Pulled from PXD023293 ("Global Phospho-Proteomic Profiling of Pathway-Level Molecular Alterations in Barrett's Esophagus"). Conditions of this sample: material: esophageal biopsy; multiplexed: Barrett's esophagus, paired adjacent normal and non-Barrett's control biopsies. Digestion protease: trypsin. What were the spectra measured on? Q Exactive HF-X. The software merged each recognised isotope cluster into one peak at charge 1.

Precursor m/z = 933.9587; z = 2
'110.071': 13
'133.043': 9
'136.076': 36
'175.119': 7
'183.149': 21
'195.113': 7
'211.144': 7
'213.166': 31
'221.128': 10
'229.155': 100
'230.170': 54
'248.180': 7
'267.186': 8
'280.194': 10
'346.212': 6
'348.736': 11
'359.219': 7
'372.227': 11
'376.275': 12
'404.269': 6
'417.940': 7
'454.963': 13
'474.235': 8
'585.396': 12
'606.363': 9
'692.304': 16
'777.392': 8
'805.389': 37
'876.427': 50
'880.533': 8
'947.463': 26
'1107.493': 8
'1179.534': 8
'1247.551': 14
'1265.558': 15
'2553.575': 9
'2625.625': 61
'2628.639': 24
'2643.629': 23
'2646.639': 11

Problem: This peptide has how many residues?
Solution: Residue count: 15.

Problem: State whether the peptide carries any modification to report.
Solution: Yes. What should be reported: a TMT 6/10/11-plex tag on the N-terminus, carbamidomethylation on C3 and carbamidomethylation on C8.

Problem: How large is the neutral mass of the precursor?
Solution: 1865.903 Da = 2 × (m/z − 1.00728).

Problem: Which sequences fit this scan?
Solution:
  [TMT6plex]-NMC[Carbamidomethyl]GLAAC[Carbamidomethyl]ASYPIPL, 99%

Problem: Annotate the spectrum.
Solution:
| m/z | ion |
|---|---|
| 229.155 | y2 |
| 230.170 | intact tag |
| 876.427 | b6 |
| 805.389 | b5 |
| 136.076 | immonium Y |
| 947.463 | b7 |
| 692.304 | b4 |
| 1265.558 | b10 |
| 1247.551 | b10-18 |
| 133.043 | immonium C(cam) |
| 777.392 | a5 |
| 1107.493 | b8 |
| 211.144 | y2-18 |

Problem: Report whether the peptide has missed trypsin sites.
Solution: None present.

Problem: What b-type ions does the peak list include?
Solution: b4, b5, b6, b7, b8 and b10.

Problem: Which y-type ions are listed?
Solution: y2.

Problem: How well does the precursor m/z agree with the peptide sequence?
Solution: The theoretical m/z is 933.9593, which gives an error of -0.7 ppm.